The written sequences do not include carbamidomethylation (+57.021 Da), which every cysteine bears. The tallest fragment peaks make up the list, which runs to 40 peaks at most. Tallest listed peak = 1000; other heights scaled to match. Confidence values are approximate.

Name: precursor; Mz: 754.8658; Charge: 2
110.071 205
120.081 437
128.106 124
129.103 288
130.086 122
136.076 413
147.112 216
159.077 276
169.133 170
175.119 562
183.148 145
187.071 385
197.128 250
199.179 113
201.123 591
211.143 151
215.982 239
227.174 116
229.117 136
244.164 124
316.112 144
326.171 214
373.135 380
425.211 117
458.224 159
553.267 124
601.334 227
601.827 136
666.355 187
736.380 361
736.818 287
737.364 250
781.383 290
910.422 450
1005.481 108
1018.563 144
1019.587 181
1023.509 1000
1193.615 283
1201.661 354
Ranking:
- DAEGILEDLQSYR	0.99
Chemical formula: C64H101N17O25; Calculated mass: 1507.7155 Da; Mass error: +1.1 ppm; Protein match: CYFIP-related Rac1 interactor B (Cyrib, Q921M7); Protein positions: 45-57; Precursor neutral mass: 1507.717 Da; Stretches of unproven order: D1-A2, S11-Y12
Fragment matches: 1023.509 = y(8) | 201.123 = DL-CO internal | 175.119 = y(1) | 910.422 = y(7) | 136.076 = Y immonium | 187.071 = b(2) | 373.135 = b(4) | 781.383 = y(6) | 1193.615 = y(10) | 159.077 = a(2) | 666.355 = y(5) | 316.112 = b(3) | 229.117 = DL internal | 553.267 = y(4) | 425.211 = y(3) | 227.174 = IL internal | 199.179 = IL-CO internal

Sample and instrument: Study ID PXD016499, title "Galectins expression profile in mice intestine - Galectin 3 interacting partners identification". Organism of origin: Mus musculus. The sample: strain: C57BL/6; material: jejunum enterocytes. Cleavage enzyme: trypsin. Peptide fragmentation: HCD.